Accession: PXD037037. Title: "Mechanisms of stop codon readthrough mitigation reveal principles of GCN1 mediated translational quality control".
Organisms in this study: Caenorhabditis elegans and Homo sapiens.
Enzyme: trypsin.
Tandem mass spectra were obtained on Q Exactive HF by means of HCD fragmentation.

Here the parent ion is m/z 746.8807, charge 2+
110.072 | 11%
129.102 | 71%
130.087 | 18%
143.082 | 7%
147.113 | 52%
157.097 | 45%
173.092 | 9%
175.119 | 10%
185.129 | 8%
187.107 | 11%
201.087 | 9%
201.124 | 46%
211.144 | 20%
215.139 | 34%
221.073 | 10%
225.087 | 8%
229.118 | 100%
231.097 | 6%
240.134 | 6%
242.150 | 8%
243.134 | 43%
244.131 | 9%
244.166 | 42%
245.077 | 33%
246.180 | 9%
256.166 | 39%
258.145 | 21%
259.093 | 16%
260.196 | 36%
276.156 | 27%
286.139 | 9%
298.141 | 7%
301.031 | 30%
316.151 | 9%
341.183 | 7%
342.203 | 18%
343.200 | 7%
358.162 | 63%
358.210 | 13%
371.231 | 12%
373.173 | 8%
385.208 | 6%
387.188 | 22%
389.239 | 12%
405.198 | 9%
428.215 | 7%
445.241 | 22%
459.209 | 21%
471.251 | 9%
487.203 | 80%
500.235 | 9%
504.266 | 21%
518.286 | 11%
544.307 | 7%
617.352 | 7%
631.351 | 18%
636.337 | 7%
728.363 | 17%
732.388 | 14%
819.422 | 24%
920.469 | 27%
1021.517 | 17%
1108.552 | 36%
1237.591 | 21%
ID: GVVESTTSTSVSNPK - 99%
Calculated monoisotopic mass: 1491.7417 Da | Cleavages seen: 12 of 14 | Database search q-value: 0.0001 | From protein: Uncharacterized protein (CELE_Y57G11C.14, O18238) | Protein's organism: Caenorhabditis elegans | Precursor neutral mass: 1491.747 Da | Order not shown by the fragments: G1-V2, T9-S10
Annotated peaks: 129.102 [a2], 130.087 [y1-NH3], 147.113 [y1], 157.097 [b2], 244.166 [y2], 256.166 [b3], 298.141 [internal-VES-H2O], 316.151 [internal-VES], 341.183 [y3-NH3], 358.210 [y3], 385.208 [b4], 428.215 [y4-NH3], 445.241 [y4], 544.307 [y5], 732.388 [y7], 819.422 [y8], 920.469 [y9], 1021.517 [y10], 1108.552 [y11], 1237.591 [y12]